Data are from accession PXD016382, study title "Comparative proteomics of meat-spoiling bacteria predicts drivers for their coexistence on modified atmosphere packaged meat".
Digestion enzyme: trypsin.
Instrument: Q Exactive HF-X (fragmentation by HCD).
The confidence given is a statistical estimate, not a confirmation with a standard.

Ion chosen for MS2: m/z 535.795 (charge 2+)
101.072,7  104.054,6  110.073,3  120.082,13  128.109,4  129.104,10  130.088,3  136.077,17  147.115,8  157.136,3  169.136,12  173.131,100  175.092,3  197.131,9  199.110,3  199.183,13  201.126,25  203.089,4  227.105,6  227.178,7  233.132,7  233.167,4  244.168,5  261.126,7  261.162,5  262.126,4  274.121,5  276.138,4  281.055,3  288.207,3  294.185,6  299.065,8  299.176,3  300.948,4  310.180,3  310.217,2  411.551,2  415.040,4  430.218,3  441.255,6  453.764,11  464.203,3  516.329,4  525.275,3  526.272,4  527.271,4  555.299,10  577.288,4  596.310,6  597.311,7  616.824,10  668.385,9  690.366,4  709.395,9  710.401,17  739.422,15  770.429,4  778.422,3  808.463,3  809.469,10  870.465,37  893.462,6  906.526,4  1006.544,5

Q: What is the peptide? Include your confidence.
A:
- TVMAINFFK (prob. 0.99)

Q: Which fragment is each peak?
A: immonium M at 104.054; immonium F at 120.082; y1-18 at 129.104; y1-17 at 130.088; y1 at 147.115; a2 at 173.131; int MA-28 at 175.092; b2 at 201.126; int MA at 203.089; y2 at 294.185; int AIN at 299.176; int MAIN at 430.218; y3 at 441.255; y4 at 555.299; y5 at 668.385; y6 at 739.422; y7 at 870.465

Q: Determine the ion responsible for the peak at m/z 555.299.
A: At m/z 555.299: y4, corresponding to the last 4 residues (NFFK), charge 1+.

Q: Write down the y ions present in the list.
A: y1, y2, y3, y4, y5, y6 and y7.

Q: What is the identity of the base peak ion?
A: Ion a2 is the peak at m/z 173.131: the first 2 residues (TV), charge 1+, minus CO.

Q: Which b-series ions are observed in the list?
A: b2.